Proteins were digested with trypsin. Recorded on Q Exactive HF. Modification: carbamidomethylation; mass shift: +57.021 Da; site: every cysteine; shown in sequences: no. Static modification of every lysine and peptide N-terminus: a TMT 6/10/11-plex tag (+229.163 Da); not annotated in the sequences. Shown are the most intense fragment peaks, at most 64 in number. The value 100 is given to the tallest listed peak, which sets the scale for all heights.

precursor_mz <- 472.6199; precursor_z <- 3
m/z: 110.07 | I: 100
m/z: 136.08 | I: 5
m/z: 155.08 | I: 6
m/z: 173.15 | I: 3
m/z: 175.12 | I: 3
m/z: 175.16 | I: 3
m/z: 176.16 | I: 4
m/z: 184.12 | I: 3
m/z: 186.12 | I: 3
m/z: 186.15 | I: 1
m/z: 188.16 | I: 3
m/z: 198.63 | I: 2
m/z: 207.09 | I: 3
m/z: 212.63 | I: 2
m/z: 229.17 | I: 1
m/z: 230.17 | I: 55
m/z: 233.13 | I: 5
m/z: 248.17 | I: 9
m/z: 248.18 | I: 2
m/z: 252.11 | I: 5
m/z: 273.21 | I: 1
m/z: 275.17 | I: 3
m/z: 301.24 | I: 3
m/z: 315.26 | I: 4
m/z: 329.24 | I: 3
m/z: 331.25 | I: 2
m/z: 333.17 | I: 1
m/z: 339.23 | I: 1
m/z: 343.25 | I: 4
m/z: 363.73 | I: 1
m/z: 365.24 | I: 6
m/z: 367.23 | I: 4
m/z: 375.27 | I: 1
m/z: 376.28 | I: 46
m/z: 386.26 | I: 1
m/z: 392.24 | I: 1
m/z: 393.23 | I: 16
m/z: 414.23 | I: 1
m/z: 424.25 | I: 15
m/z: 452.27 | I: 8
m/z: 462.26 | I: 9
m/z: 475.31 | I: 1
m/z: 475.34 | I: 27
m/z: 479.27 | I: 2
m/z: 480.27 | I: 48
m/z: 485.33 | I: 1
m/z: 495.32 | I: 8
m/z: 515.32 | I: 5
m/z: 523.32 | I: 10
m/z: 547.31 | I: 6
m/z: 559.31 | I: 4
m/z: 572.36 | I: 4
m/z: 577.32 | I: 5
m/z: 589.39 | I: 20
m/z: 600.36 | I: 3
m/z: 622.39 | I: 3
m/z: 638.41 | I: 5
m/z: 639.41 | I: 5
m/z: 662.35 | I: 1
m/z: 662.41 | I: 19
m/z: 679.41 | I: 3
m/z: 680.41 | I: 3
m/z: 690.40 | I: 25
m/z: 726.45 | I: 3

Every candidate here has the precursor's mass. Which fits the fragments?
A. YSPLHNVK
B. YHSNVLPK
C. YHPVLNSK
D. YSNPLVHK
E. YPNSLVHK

The answer is A. The matched b and y ions number 10 for A, 2 for B, 2 for C, 3 for D and 2 for E.

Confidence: almost certain
Peak annotations: 110.07 imm. H | 230.17 intact tag | 480.27 b2 | 376.28 y1 | 475.34 y2 | 690.40 b4 | 589.39 y3 | 662.41 a4 | 393.23 b1 | 462.26 b2-18 | 452.27 a2 | 365.24 a1 | 252.11 internal HN | 577.32 b3 | 136.08 imm. Y | 559.31 b3-18 | 572.36 y3-17 | 726.45 y4 | 414.23 b5^2+ | 363.73 y4^2+